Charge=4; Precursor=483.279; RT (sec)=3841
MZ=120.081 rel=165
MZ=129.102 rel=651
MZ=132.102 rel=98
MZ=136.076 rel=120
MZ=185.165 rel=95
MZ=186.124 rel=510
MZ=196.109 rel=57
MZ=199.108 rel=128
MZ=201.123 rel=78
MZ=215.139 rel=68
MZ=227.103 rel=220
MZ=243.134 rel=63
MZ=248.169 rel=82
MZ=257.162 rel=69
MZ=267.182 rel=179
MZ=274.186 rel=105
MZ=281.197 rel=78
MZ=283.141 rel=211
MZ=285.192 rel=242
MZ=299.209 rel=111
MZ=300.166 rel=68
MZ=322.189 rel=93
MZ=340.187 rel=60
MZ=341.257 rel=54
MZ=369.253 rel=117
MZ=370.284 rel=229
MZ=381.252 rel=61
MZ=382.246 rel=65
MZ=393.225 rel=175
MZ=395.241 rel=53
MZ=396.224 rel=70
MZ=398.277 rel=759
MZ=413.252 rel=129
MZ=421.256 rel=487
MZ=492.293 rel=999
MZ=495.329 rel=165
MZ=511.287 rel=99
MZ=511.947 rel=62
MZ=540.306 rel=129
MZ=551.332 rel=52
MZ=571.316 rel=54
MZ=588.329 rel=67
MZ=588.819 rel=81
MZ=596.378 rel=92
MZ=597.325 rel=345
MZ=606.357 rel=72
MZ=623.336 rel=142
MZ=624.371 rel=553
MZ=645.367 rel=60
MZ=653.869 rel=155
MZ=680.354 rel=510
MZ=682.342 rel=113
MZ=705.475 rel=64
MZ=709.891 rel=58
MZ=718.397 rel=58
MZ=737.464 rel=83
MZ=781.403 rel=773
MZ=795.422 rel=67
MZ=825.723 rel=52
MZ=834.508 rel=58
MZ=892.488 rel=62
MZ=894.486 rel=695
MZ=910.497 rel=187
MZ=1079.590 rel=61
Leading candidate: GKVIPELNGKLTGMAFRV, 50%; or GKVLPELNGKLTGMAFRV, 50%
I/L variants: identical fragment masses.
Neutral mass: 1929.087 Da
Peak assignments (top candidate):
immonium F	120.081
b2	186.124
internal-PE-28	199.108
internal-LT	215.139
internal-PE	227.103
internal-EL	243.134
b5^2	248.169
y2-17	257.162
b3-18	267.182
y2	274.186
b3	285.192
internal-GKL	299.209
internal-NGK	300.166
internal-IPE	340.187
internal-KVI	341.257
a4	370.284
b4-17	381.252
b4	398.277
internal-LNGK	413.252
y3	421.256
y4	492.293
b5	495.329
y10^2	540.306
y11-17^2	588.819
a6	596.378
y11^2	597.325
b6-18	606.357
y5	623.336
b6	624.371
y12^2	653.869
y6	680.354
y13^2	718.397
y7	781.403
y8	894.486

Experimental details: Species listed for the study: Escherichia coli and Homo sapiens. Recorded for this sample: strain: A549; material: cells. Take into account that no protease digestion was applied to these peptides. Data were collected with HCD fragmentation on Orbitrap Exploris 480.